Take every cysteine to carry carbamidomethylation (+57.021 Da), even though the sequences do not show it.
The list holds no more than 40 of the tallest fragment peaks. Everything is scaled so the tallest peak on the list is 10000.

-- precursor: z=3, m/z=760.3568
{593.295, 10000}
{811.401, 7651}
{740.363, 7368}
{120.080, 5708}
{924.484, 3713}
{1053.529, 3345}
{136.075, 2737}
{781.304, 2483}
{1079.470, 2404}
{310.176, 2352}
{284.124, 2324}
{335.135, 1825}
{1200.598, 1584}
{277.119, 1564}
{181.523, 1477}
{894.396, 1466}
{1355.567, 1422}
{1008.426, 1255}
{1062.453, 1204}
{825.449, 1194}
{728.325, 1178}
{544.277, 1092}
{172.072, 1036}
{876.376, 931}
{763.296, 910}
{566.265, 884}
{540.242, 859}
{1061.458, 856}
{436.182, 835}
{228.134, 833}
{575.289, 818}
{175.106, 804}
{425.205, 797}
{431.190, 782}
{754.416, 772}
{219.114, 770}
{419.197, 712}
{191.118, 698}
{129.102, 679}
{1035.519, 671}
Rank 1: NGYTDTEINAFEIAFPADYK
P(correct): 99%
Modifications: none
Mass error: +2.4 ppm
Explained intensity: 88%
Taxon: Toxoplasma gondii
Order taken from the database: N1-G2, D5-E7, P16-A17, Y19-K20
Ions assigned: y2 +YK = 310.176 | y3 +D = 425.205 | y5 +PA = 593.295 | y6 +F = 740.363 | y7 +A = 811.401 | y8 +I = 924.484 | y9 +E = 1053.529 | y10 +F = 1200.598 | b2 +NG = 172.072 | b3 +Y = 335.135 | b4 +T = 436.182 | b7 +DTE = 781.304 | b8 +I = 894.396 | b9 +N = 1008.426 | b10 +A = 1079.470 | b12 +FE = 1355.567 | y1-H2O = 129.102 | y5-H2O = 575.289 | y9-H2O = 1035.519 | b7-H2O = 763.296 | b8-H2O = 876.376 | b10-H2O = 1061.458 | b10-NH3 = 1062.453 | int(AF-CO) = 191.118 | int(AF) = 219.114 | int(IN) = 228.134 | int(FE) = 277.119 | int(PAD) = 284.124 | immonium F = 120.080 | immonium Y = 136.075

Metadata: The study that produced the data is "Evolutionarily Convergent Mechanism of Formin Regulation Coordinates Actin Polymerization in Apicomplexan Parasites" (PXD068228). Origin (species): Toxoplasma gondii ME49. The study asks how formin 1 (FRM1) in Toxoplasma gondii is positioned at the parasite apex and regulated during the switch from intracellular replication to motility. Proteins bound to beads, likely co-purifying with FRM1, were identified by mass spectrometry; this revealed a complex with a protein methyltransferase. Conditions of this sample: strain: ME49; extract: in-gel tryptic digest. Protease used: trypsin. Acquisition instrument: Orbitrap Eclipse.